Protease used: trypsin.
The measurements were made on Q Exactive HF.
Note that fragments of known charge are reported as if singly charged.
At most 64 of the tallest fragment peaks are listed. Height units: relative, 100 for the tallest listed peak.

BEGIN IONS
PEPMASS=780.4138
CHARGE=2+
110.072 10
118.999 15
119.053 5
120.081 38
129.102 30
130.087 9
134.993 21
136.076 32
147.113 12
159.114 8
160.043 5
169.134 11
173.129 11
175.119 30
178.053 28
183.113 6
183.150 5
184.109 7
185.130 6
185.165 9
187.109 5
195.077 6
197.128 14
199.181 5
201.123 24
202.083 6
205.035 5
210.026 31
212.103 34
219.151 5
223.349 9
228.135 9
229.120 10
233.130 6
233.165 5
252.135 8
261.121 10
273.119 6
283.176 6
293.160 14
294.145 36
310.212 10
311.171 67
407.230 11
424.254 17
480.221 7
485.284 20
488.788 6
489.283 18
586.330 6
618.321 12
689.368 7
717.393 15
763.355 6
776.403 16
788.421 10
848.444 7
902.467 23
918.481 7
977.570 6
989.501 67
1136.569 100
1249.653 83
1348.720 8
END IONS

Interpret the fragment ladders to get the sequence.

The neutral mass is 1558.813 Da for the 2+ precursor at m/z 780.4138.

y series, read from the C-terminus, starting from water plus a proton (19.018):
y1 175.119: +156.101 = R
y? 489.283: +314.164 = tentatively K + W, order unknown
y? 618.321: +129.038 = E
y? 717.393: +99.072 = V
y? 788.421: +71.028 = A
y? 902.467: +114.046 = N
y? 989.501: +87.034 = S
y? 1136.569: +147.068 = F
y? 1249.653: +113.084 = L/I
y? 1348.720: +99.067 = V
Interval from the last y ion to the full peptide (MH+): 211.10 = tentatively N + P, order unknown

b ladder, starting at 1.007 for a proton, read from the N-terminus:
b2 212.103: +211.096 = tentatively N + P, order unknown
b3 311.171: +99.068 = V
b4 424.254: +113.083 = L/I

These steps get as far as <211.096>VLFSNAVE<314.164>R, leaving the gaps open. Leu and Ile weigh the same, so both are written L.

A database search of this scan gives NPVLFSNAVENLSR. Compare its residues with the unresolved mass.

211.096: NP, 211.096 by calculation
314.164: NLS, 314.159 by calculation
Calculated mass 1558.810 Da; observed 1558.813 Da.

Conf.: 0.99
Fragment matches:
imm. F: 120.08
PV-CO internal: 169.13
LS-CO internal: 173.13
y1+: 175.12
LS-H2O internal: 183.11
a2+: 184.11
b2-NH3+: 195.08
PV internal: 197.13
LS internal: 201.12
SN internal: 202.08
b2+: 212.10
NL internal: 228.14
VE internal: 229.12
SNA internal: 273.12
a3+: 283.18
b3-H2O+: 293.16
b3-NH3+: 294.15
PVL internal: 310.21
b3+: 311.17
b4-NH3+: 407.23
b4+: 424.25
y4+: 489.28
y5+: 618.32
y6+: 717.39
y7+: 788.42
y8+: 902.47
y9+: 989.50
y10+: 1136.57
y11+: 1249.65
y12+: 1348.72